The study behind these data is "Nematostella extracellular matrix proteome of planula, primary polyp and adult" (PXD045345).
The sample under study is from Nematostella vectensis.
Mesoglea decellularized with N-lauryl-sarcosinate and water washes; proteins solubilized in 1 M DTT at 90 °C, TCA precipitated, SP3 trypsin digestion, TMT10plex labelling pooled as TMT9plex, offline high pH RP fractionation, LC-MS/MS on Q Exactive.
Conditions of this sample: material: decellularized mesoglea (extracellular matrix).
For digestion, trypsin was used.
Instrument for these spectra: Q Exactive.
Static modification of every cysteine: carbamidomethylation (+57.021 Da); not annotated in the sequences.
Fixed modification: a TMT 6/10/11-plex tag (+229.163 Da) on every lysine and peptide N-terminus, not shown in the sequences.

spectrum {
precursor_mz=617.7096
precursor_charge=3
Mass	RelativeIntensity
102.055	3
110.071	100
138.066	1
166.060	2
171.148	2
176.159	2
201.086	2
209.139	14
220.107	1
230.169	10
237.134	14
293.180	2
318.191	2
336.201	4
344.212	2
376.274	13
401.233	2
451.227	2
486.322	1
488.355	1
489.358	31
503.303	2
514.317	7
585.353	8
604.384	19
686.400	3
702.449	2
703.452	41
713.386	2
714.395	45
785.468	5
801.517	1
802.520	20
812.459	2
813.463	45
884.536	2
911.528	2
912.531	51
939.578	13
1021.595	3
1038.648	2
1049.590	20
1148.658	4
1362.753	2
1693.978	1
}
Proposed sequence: NGLAEVVHVVDLK
Posterior probability: 99%
Mods: only the fixed ones; Formula: C78[13C]8H145N19[15N]2O23; Calculated monoisotopic mass: 1850.1031 Da; Precursor error: +2.1 ppm; Matched intensity: 95%; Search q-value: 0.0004; Organism: Nematostella vectensis; Observed mass: 1850.107 Da; Residues the ladder does not order: none
Assignments: 376.274 -> y1 | 489.358 -> y2 | 604.384 -> y3 | 703.452 -> y4 | 802.520 -> y5 | 939.578 -> y6 | 1038.648 -> y7 | 503.303 -> y12³⁺ | 344.212 -> b1 | 401.233 -> b2 | 514.317 -> b3 | 585.353 -> b4 | 714.395 -> b5 | 813.463 -> b6 | 912.531 -> b7 | 1049.590 -> b8 | 1148.658 -> b9 | 1362.753 -> b11 | 486.322 -> a3 | 686.400 -> a5 | 785.468 -> a6 | 884.536 -> a7 | 1021.595 -> a8 | 201.086 -> int AE | 209.139 -> int VH-CO | 237.134 -> int VH | 336.201 -> int VVH | 451.227 -> int HVVD | 102.055 -> immonium E | 110.071 -> immonium H | 230.169 -> tag ion